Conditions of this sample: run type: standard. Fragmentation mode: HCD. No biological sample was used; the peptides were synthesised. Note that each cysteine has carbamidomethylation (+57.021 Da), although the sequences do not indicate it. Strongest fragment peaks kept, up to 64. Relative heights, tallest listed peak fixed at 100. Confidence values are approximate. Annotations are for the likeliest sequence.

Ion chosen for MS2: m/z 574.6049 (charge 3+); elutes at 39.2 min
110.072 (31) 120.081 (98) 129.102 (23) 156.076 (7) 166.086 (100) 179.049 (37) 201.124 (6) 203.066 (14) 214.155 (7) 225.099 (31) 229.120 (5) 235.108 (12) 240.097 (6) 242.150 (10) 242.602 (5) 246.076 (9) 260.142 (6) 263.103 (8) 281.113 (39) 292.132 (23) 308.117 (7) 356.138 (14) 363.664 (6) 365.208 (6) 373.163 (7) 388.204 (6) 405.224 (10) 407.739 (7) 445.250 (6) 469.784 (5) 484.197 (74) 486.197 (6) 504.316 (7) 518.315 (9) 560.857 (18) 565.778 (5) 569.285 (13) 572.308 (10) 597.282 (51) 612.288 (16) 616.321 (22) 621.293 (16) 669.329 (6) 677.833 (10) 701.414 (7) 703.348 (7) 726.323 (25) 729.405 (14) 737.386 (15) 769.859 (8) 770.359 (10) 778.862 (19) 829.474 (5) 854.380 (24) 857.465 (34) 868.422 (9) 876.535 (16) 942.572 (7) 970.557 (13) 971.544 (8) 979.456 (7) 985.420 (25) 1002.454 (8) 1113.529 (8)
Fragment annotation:
166.086,y1
281.113,y2
737.386,y6
868.422,y7
225.099,b2
356.138,b3
484.197,b4
242.602,b4 2+
597.282,b5
726.323,b6
363.664,b6 2+
854.380,b7
985.420,b8
621.293,b10 2+
677.833,b11 2+
778.862,b13 2+
263.103,y2-H2O
979.456,y8-NH3
612.288,b10-H2O 2+
769.859,b13-H2O 2+
569.285,a5
201.124,internal LS
203.066,internal SD
214.155,internal QI-CO
242.150,internal QI
260.142,internal MK
388.204,internal QMK
110.072,H immonium
120.081,F immonium
770.359,b13-H2O 2+ isotope
Hits:
1) HSMQIEQMKQLSDF (secure, 99%)
Chemical formula: C73H116N20O24S2
Calculated monoisotopic mass: 1720.7913 Da
Precursor error: +0.9 ppm
Intensity explained: 65%